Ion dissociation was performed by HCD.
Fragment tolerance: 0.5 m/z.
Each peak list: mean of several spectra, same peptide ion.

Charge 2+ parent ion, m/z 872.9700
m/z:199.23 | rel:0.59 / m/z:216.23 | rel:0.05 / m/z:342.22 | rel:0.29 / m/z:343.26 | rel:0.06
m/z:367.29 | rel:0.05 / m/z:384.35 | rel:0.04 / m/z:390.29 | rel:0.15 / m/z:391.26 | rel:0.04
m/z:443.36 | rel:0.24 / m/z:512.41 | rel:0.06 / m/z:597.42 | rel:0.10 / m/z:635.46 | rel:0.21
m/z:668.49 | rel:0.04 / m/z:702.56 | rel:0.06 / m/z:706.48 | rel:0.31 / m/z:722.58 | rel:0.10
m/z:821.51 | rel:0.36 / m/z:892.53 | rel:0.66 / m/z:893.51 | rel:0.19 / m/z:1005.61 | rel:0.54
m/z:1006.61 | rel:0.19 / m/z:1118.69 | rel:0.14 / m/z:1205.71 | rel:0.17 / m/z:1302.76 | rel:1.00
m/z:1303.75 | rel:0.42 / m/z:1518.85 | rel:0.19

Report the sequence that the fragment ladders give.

Charge 2+ and m/z 872.9700 put the neutral mass of the precursor at 1743.925 Da.

y series, read from the C-terminus, starting from water plus a proton (19.018):
y(n) 390.29: +371.27 = a gap (residues unknown)
y(n) 635.46: +245.17 = a gap that could be M + N
y(n) 706.48: +71.02 = A
y(n) 821.51: +115.03 = D
y(n) 892.53: +71.02 = A
y(n) 1005.61: +113.08 = L/I
y(n) 1118.69: +113.08 = L/I
y(n) 1205.71: +87.02 = S
y(n) 1302.76: +97.05 = P
y(n) 1518.85: +216.09 = a gap that could be C + L/I, or D + T, or E + S
From: last y ion; to: whole peptide (MH+); difference: 226.08 = a gap that could be E + P, or L/I + L/I

b series, read from the N-terminus, starting from a proton (1.007):
b(n) 342.22: +341.21 = a gap (residues unknown)
b(n) 443.36: +101.14 = T

b 342.22 plus y 1518.85 differs from the neutral mass plus two protons by 115.13 = D

Reading, N- to C-terminus: [226.08]DTPSLLADA[245.17][371.27] (unresolved stretches are given as masses). Leu and Ile weigh the same, so both are written L.

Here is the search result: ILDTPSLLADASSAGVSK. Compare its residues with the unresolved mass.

226.08 Da is IL, whose residues add up to 226.168.
245.17 Da is SSA, whose residues add up to 245.101.
371.27 Da is GVSK, whose residues add up to 371.217.
Total: 1743.925 Da calculated, 1743.925 Da from the precursor.

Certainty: 0.99
Assigned peaks: a2 = 199.23, y2-H2O = 216.23, b3 = 342.22, y4 = 390.29, y4 isotope = 391.26, b4 = 443.36, a5 = 512.41, y7 = 635.46, y15(2+) = 702.56, y8 = 706.48, b7-H2O = 722.58, y9 = 821.51, y10 = 892.53, y10 isotope = 893.51, y11 = 1005.61, y11 isotope = 1006.61, y12 = 1118.69, y13 = 1205.71, y14 = 1302.76, y14 isotope = 1303.75, y16 = 1518.85